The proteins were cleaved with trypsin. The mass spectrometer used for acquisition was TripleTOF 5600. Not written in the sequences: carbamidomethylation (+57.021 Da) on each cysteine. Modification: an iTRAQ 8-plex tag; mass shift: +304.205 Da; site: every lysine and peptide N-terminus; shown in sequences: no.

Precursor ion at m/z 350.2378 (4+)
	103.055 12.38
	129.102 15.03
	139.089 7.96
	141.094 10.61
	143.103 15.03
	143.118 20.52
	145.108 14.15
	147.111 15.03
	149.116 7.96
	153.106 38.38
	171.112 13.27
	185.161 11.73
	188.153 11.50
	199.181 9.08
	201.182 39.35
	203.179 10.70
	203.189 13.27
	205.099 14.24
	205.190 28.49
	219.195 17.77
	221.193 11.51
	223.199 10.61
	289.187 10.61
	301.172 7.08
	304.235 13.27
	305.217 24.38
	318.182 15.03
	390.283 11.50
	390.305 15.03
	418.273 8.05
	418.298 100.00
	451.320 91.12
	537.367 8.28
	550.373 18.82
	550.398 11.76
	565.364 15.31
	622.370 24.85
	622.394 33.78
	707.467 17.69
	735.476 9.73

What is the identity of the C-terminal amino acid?
Lysine (K).

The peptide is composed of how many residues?
Residue count: 7.

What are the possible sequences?
LFGLLVK
Confidence: 99%

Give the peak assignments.
* 451.320 = y1
* 418.298 = b1
* 565.364 = b2
* 622.394 = b3
* 735.476 = b4
* 390.305 = a1
* 537.367 = a2
* 318.182 = internal FGL